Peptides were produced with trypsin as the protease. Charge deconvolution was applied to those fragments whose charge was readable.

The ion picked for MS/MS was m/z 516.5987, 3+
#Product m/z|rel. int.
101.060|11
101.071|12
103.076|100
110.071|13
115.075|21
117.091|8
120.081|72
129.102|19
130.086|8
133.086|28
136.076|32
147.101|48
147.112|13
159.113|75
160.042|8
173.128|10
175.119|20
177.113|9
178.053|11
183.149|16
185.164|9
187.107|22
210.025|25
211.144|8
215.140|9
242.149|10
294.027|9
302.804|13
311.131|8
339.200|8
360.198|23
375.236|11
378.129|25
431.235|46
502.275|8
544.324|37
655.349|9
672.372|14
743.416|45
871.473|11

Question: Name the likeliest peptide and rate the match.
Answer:
1. SVFDDLQAQLAANR (0.99)

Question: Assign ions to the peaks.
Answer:
159.113,a(2)
120.081,Imm-F
431.235,y(4)
743.416,y(7)
544.324,y(5)
378.129,int. FDD
360.198,y(3)
187.107,b(2)
175.119,y(1)
672.372,y(6)
101.071,Imm-Q
871.473,y(8)
242.149,int. LQ
655.349,y(6)-NH3

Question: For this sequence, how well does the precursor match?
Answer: Calc. m/z 516.5986, error +0.2 ppm.

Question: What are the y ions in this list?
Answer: y1, y3, y4, y5, y6, y7 and y8.

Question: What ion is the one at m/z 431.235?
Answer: What appears at m/z 431.235 is y(4), namely the last 4 residues (AANR), charge 1+.